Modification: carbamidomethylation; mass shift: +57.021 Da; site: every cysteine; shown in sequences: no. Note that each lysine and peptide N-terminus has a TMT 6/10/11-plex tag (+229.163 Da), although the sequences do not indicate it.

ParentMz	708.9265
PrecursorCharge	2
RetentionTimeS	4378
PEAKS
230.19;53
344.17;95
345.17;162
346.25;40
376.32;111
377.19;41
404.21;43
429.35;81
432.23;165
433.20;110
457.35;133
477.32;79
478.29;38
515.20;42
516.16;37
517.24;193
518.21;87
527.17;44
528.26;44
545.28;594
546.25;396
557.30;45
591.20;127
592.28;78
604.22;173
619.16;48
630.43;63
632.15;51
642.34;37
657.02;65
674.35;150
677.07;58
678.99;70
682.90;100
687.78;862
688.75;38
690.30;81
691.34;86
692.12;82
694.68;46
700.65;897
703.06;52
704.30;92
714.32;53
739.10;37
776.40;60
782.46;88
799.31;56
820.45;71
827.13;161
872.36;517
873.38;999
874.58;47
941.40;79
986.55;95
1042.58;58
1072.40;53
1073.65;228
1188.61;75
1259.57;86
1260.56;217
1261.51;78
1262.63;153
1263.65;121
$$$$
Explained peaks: 376.32 y1; 477.32 y2; 591.20 y3; 704.30 y4; 872.36 y6; 345.17 b1; 432.23 b2; 545.28 b3; 642.34 b4; 527.17 b3-H2O; 404.21 a2; 517.24 a3; 377.19 y1 isotope
Rank 1: DSLPALNTK [99%]
PTMs: only the fixed ones; Precursor mass error: -0.4 ppm; Intensity explained: 24%; Cleavages seen: 8 of 8; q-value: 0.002; Species: Mus musculus; Precursor neutral mass: 1415.838 Da; Order taken from the database: none

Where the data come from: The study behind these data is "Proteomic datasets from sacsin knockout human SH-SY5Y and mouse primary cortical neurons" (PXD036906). Origin (species): Mus musculus. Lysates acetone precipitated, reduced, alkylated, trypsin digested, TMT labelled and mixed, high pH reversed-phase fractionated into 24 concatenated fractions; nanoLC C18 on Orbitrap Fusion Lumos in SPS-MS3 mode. The proteins underwent trypsin digestion. Frag. method: CID. Fragment m/z values are accurate only to about 0.5.